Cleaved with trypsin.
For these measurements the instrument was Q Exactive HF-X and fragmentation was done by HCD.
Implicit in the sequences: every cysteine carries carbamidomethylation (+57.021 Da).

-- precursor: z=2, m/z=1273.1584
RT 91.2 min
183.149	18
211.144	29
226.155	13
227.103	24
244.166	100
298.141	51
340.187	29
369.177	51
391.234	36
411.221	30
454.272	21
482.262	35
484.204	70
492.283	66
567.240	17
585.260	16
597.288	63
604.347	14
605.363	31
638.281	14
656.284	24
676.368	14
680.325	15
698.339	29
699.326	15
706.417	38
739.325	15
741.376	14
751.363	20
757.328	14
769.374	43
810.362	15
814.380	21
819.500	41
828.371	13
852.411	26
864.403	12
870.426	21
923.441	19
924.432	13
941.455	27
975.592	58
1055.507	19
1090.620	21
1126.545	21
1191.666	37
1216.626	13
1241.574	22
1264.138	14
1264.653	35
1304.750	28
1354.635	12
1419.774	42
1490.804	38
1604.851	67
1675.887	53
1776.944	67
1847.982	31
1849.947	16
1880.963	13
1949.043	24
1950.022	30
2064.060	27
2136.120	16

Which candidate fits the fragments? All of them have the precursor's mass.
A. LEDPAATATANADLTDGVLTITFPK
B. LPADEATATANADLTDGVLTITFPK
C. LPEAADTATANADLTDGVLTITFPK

C fits best.

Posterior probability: 99%
Peak assignments: a2 183.149 | b2 211.144 | y2-H2O 226.155 | internal PE 227.103 | y2 244.166 | internal PEA 298.141 | b3 340.187 | internal PEAA 369.177 | y3 391.234 | b4 411.221 | b5 482.262 | internal PEAAD 484.204 | y4 492.283 | b6 597.288 | y5 605.363 | b7-H2O 680.325 | b7 698.339 | y6 706.417 | a8 741.376 | b8-H2O 751.363 | b8 769.374 | y7 819.500 | b9-H2O 852.411 | b9 870.426 | b10-H2O 923.441 | b10 941.455 | y9 975.592 | b11 1055.507 | y10 1090.620 | b12 1126.545 | y11 1191.666 | y24²⁺ 1216.626 | b13 1241.574 | p-H2O²⁺ 1264.138 | p-NH3²⁺ 1264.653 | y12 1304.750 | b14 1354.635 | y13 1419.774 | y14 1490.804 | y15 1604.851 | y16 1675.887 | y17 1776.944 | y18 1847.982 | y19 1949.043 | y20 2064.060